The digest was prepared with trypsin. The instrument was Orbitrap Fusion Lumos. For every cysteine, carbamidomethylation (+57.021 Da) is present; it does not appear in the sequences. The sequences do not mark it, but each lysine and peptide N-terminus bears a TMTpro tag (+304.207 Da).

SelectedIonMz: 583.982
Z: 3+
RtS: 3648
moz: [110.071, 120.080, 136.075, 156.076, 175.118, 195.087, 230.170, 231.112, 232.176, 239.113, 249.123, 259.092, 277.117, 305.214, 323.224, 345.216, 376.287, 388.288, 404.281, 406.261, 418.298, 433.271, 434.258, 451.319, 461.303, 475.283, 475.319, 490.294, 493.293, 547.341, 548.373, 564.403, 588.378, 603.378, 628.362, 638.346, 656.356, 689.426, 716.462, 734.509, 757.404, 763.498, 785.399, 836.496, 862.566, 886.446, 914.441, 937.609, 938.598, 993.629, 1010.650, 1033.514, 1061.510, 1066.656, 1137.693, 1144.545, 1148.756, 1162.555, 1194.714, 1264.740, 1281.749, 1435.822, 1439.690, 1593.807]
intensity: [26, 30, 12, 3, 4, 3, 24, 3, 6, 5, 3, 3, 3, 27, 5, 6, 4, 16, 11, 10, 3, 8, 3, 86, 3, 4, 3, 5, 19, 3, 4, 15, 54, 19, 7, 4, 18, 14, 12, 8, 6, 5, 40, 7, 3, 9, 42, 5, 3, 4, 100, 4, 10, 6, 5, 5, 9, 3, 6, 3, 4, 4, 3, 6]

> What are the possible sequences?
TSYEEFTHK
Probability correct: 99%

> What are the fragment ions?
| m/z | ion |
|---|---|
| 451.319 | y1 |
| 588.378 | y2 |
| 914.441 | b5 |
| 785.399 | b4 |
| 120.080 | imm F |
| 305.214 | whole tag |
| 110.071 | imm H |
| 493.293 | b2 |
| 656.356 | b3 |
| 689.426 | y3 |
| 136.075 | imm Y |
| 406.261 | b1 |
| 1061.510 | b6 |
| 886.446 | a5 |
| 836.496 | y4 |
| 628.362 | a3 |
| 757.404 | a4 |
| 345.216 | y3++ |
| 239.113 | int(TH) |
| 1144.545 | b7-H2O |
| 475.283 | b2-H2O |
| 638.346 | b3-H2O |
| 1033.514 | a6 |
| 1162.555 | b7 |
| 249.123 | int(FT) |
| 259.092 | int(EE) |
| 231.112 | int(FT-H2O) |
| 277.117 | int(EF) |

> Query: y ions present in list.
y1, y2, y3 and y4.

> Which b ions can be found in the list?
b1, b2, b3, b4, b5, b6 and b7.

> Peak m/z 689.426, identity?
m/z 689.426: y3, the last 3 residues (THK), charge 1+.